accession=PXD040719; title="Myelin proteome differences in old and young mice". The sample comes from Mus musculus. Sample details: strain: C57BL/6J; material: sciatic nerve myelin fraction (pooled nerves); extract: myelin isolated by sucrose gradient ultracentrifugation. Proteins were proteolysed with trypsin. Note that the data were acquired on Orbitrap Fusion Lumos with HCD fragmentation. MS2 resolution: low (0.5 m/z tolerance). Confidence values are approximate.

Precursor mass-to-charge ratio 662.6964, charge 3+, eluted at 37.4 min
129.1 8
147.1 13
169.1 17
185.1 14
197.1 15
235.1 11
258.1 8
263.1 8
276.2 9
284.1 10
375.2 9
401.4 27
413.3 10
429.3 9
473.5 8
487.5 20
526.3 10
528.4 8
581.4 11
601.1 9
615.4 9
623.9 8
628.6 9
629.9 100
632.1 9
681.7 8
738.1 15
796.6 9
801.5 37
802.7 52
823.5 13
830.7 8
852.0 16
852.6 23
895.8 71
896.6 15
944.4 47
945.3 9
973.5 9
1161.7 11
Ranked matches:
1. VPSVEIVTPQLPTVEVEK plus a sodium ion in place of a proton (+21.982 Da), site not determined, probability 0.90
Protein match: Periaxin (Prx, O55103) | Protein positions: 846-863 | Protein's organism: Mus musculus
Marked peaks:
| m/z | ion |
|---|---|
| 147.1 | y1 |
| 276.2 | y2 |
| 375.2 | y3 |
| 526.3 | y4 |
| 823.5 | y7 |
| 1161.7 | y10 |
| 581.4 | y10++ |
| 632.1 | y11++ |
| 738.1 | y13++ |
| 802.7 | y14++ |
| 852.0 | y15++ |
| 895.8 | y16++ |
| 944.4 | y17++ |
| 197.1 | b2 |
| 284.1 | b3 |
| 413.3 | b8++ |
| 129.1 | y1-H2O |
| 258.1 | y2-H2O |
| 169.1 | a2 |
| 681.7 | y12++ or b13++ |